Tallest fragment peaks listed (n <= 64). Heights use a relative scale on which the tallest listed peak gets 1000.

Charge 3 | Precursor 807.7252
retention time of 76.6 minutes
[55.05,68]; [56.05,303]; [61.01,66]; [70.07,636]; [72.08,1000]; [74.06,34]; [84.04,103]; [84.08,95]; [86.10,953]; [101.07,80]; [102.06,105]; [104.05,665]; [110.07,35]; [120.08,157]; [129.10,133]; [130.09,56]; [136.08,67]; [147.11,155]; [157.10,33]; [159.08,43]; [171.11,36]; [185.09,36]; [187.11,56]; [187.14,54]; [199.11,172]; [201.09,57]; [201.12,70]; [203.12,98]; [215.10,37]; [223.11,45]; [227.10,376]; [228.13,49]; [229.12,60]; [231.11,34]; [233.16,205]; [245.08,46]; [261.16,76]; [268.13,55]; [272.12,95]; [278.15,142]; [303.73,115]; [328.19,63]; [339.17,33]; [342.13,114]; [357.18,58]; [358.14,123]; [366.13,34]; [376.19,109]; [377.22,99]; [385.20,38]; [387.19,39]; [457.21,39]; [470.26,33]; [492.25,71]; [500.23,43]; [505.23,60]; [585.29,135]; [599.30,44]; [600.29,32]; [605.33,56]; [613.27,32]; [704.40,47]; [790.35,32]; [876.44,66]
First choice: LFDEPTSALDPEMVGDVLDVMK (confidence 99%)
Monoisotopic mass: 2420.1491 Da
Explained intensity: 85%
Cleavages seen: 11 of 21
Termini: one end was not made by the enzyme
Order not fixed by the main ion series: L1-F2, P5-S7, A8-V14, G15-D16
Peak assignments:
ion	m/z
imm(P)	70.07
imm(V)	72.08
y1^2	74.06
imm(E-H2O)	84.04
imm(K-NH3)	84.08
imm(L/I)	86.10
imm(E)	102.06
imm(M)	104.05
imm(F)	120.08
y1-H2O	129.10
y1-NH3	130.09
y1	147.11
int. VG	157.10
int. SA	159.08
int. PT-CO	171.11
int. DV-CO	187.11
int. PT	199.11
int. LD-CO	201.12
int. MV-CO	203.12
int. DV	215.10
int. EP	227.10
int. LD	229.12
int. MV	231.11
a2	233.16
int. DE	245.08
b2	261.16
int. VGD	272.12
y2	278.15
int. DVL	328.19
int. DEP	342.13
int. PTSA	357.18
int. PEM	358.14
b3	376.19
y3	377.22
int. GDVL	385.20
int. SALD	387.19
int. PEMV	457.21
int. PTSAL	470.26
y4	492.25
b4	505.23
int. PTSALD	585.29
y5	605.33
y6	704.40
b7	790.35
y8	876.44

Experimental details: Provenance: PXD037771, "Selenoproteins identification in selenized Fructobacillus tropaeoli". The biological material was derived from Fructobacillus tropaeoli. Sample details: strain: CRL 2034; material: cell-free extract; medium: MRSf; time: 24 h growth; extract: size-exclusion chromatography selenium peak fraction, trypsin digest. Digest: trypsin. Run on Q Exactive HF, fragmented with HCD.